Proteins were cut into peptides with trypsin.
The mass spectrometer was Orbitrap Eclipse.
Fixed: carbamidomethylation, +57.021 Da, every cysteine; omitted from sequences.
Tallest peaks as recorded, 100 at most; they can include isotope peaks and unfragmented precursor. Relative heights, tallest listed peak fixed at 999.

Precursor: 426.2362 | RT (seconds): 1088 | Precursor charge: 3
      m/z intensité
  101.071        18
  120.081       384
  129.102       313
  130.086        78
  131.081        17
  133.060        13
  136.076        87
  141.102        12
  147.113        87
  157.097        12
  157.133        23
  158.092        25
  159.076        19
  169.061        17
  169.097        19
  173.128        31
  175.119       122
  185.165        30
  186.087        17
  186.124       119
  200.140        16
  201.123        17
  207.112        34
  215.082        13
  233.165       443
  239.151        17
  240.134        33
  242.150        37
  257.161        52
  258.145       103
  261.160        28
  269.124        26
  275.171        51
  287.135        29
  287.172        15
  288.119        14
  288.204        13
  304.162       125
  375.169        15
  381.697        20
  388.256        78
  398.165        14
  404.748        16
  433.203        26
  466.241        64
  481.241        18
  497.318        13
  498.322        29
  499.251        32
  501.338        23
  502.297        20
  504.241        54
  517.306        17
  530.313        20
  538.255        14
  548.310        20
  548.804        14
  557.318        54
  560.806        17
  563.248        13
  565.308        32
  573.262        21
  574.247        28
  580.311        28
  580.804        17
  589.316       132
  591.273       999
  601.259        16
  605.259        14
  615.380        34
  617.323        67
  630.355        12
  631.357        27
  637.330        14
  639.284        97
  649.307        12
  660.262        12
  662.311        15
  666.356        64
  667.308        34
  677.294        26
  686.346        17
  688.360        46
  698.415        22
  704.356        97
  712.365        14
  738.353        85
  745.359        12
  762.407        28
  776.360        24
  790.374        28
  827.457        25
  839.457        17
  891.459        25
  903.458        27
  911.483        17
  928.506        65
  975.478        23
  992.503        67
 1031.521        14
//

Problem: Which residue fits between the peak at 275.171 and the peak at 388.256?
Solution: Delta = 113.085; match: leucine or isoleucine (L/I) (residue mass 113.084).

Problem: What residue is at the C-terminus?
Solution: Lysine (K)

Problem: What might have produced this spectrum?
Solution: VGKTEM[+15.9949]NLLQK
Conf.: confident, 99%

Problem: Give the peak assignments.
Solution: y1 147.113, y2 275.171, y3 388.256, y4 501.338, y5 615.380, y7 891.459, y8 992.503, y9²⁺ 560.806, y10²⁺ 589.316, b2 157.097, b5²⁺ 258.145, b6 662.311, b7 776.360, y1-NH3 130.086, y2-H2O 257.161, y6-CH4SO 698.415, y7-CH4SO 827.457, y8-CH4SO 928.506, y8-NH3 975.478, y10-CH4SO²⁺ 557.318, y10-H2O²⁺ 580.311, y10-NH3²⁺ 580.804, b7-CH4SO 712.365, a2 129.102, int(GKT) 287.172, int(M[+15.9949]NL) 375.169, imm Q 101.071
Likely co-fragmented peptide: FISAEER (2+), giving y1 175.119, b2 261.160, y2 304.162, y3 433.203, y4 504.241, y5 591.273, y6 704.356